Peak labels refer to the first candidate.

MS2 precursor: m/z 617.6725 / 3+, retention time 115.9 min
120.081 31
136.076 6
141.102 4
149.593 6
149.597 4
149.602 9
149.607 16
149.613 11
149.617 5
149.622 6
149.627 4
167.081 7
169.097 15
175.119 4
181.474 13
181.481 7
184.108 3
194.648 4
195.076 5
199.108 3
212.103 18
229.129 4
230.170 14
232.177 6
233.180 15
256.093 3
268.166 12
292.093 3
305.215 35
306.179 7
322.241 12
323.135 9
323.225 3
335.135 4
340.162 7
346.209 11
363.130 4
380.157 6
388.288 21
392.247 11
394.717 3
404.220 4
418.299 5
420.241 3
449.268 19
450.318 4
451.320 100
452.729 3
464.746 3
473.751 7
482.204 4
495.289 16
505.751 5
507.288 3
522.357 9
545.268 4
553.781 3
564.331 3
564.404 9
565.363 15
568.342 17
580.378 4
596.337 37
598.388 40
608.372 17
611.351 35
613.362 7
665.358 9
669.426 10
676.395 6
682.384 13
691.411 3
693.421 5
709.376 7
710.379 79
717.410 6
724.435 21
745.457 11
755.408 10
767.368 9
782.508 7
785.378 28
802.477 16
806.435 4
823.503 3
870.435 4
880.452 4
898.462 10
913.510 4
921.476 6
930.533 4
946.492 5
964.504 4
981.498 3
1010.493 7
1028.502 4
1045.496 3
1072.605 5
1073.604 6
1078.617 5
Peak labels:
- 451.320: y1
- 598.388: y2
- 745.457: y3
- 802.477: y4
- 930.533: y5
- 392.247: b1
- 449.268: b2
- 596.337: b3
- 710.379: b4
- 921.476: b6
- 580.378: y2-H2O
- 913.510: y5-NH3
- 568.342: a3
- 682.384: a4
- 340.162: int(PNQ)
- 120.081: immonium F
- 305.215: cleaved tag
Ranked matches:
- [TMTpro]-SGFNPNQGFFK[TMTpro] (confidence 99%)
Modified residues: a TMTpro tag on the N-terminus and a TMTpro tag on K11
Theoretical neutral mass: 1849.9972 Da
Error: -0.8 ppm
Intensity explained: 40%
Bonds covered: 9 of 10
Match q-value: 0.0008
Measured neutral mass: 1849.996 Da
Order taken from the database: P5-N6

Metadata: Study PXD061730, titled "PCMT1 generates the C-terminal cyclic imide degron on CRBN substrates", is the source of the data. Species in the dataset: Homo sapiens and Mus musculus. Sample details: run type: fraction series; material: hippocampus; tmt channels: wild type and Crbn knockout mice (4 each); fraction: 7. The digesting enzyme was trypsin. Setup: Orbitrap Eclipse, HCD.